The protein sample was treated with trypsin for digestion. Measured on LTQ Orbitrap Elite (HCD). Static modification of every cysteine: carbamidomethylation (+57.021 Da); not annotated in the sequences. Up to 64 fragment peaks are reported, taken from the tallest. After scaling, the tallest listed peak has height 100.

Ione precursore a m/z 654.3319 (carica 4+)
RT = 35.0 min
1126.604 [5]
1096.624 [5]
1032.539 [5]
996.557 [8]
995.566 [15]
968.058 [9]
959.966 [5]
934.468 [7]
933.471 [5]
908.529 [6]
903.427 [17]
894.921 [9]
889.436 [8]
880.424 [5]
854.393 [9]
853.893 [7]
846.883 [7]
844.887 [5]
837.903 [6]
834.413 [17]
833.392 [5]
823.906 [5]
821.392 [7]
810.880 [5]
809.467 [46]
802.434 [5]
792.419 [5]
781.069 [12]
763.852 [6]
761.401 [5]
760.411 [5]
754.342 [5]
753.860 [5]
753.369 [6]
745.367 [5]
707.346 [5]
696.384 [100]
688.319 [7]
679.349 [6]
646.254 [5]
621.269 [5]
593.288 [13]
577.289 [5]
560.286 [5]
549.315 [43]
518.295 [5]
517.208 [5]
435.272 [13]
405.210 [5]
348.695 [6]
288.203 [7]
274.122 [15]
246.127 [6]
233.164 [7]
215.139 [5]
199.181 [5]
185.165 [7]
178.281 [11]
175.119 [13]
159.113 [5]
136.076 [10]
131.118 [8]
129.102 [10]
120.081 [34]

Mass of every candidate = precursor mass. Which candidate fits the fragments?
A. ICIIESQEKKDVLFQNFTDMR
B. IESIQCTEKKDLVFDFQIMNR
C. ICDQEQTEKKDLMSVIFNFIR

Candidate C, ICDQEQTEKKDLMSVIFNFIR. b and y ions that find a matching peak: 4 for A, 2 for B and 19 for C.

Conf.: 99%
Fragment matches: imm. F 120.08 | y1 175.12 | a2 246.13 | b2 274.12 | y2 288.20 | y5^2 348.70 | y3 435.27 | b4 517.21 | y4 549.32 | b5 646.25 | y5-NH3 679.35 | b11^2 688.32 | y5 696.38 | y19^3 781.07 | y6 809.47 | y20^3 834.41 | b14-H2O^2 844.89 | b14^2 853.89 | b14^2+i 854.39 | b15-NH3^2 894.92 | b15^2 903.43 | y7 908.53 | b16^2 959.97 | y8 995.57 | y9 1126.60